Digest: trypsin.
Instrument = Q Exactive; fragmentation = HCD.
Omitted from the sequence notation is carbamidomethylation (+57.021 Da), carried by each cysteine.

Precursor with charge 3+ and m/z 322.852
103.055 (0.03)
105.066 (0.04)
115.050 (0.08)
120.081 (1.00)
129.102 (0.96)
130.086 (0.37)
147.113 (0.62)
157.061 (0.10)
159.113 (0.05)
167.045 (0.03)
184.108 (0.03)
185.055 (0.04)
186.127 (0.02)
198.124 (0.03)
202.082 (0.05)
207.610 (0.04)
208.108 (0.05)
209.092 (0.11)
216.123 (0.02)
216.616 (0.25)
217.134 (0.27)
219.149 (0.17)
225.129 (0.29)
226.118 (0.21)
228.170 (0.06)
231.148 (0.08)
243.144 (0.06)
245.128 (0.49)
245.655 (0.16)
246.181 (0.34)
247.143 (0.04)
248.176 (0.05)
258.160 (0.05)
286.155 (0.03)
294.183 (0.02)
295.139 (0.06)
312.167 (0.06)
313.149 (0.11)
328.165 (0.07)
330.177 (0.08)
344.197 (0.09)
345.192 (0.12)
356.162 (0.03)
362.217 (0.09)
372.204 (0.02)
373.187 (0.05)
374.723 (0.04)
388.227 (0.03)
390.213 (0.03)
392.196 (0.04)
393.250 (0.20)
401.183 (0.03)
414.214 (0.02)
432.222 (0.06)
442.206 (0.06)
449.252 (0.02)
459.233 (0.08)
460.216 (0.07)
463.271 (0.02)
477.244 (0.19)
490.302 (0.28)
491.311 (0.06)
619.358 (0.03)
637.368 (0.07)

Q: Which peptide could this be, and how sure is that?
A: SNKFPFVK
ID confidence: almost certain, 99%

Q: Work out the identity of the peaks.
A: y(1)+ = 147.113, y(2)+ = 246.181, y(3)+ = 393.250, y(4)+ = 490.302, y(4)++ = 245.655, y(5)+ = 637.368, b(2)+ = 202.082, b(3)+ = 330.177, b(4)+ = 477.244, y(1)-H2O+ = 129.102, y(1)-NH3+ = 130.086, y(2)-H2O+ = 228.170, y(6)-NH3++ = 374.723, b(2)-NH3+ = 185.055, b(3)-H2O+ = 312.167, b(3)-NH3+ = 313.149, b(4)-H2O+ = 459.233, b(4)-NH3+ = 460.216, a(4)+ = 449.252, int. FP-CO = 217.134, int. FV-CO = 219.149, int. NK = 243.144, int. FP = 245.128, int. FV = 247.143, int. PFV = 344.197, int. NKF = 390.213, int. FPF = 392.196, immonium F = 120.081